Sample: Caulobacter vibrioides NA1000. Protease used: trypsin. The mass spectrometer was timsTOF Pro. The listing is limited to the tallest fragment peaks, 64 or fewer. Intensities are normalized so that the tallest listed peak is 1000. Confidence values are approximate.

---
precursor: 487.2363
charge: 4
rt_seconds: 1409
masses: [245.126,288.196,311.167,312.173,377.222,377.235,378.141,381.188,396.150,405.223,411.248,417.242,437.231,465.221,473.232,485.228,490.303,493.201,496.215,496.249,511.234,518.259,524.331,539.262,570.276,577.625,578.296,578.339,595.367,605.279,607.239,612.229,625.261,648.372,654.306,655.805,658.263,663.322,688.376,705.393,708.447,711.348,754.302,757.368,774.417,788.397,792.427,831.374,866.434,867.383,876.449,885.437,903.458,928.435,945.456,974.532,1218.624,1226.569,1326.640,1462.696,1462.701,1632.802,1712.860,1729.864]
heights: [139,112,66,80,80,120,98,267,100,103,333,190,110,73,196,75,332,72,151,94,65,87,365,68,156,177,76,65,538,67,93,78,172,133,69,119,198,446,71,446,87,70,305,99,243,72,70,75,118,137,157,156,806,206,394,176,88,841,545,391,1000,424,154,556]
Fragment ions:
mz,ion
417.242,y3
688.376,y5
945.456,y7
473.232,y7^2
570.276,y9^2
1226.569,y10
663.322,y11^2
1462.696,y12
788.397,y13^2
1632.802,y14
1729.864,y15
831.374,y6-17
928.435,y7-17
605.279,y10-17^2
405.223,internal PGIH
658.263,internal PC[Carbamidomethyl]RDE
Match: DTPGIHVSGHPC[Carbamidomethyl]RDELR, 0.99
Mods: carbamidomethylation on C12 | Elemental formula: C80H128N28O27S | Error: -3.3 ppm | Explained intensity: 33% | Cleavages seen: 10 of 16 | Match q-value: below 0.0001 | From protein: Metal-dependent hydrolase (CCNA_02012, A0A0H3C8R5) | Position in protein: 364-380 | Neutral mass: 1944.916 Da | Order not fixed by the main ion series: D1-T2, G9-H10, P11-C12, R13-D14, E15-R17
Apparently also in the isolation window: AAHTDEELAIVHR, charge 3, m/z 487.92; its peaks: b4 381.188, y3 411.248, b5 496.215, y4 524.331, y5 595.367, b6 625.261, y6 708.447, b7 754.302, b8 867.383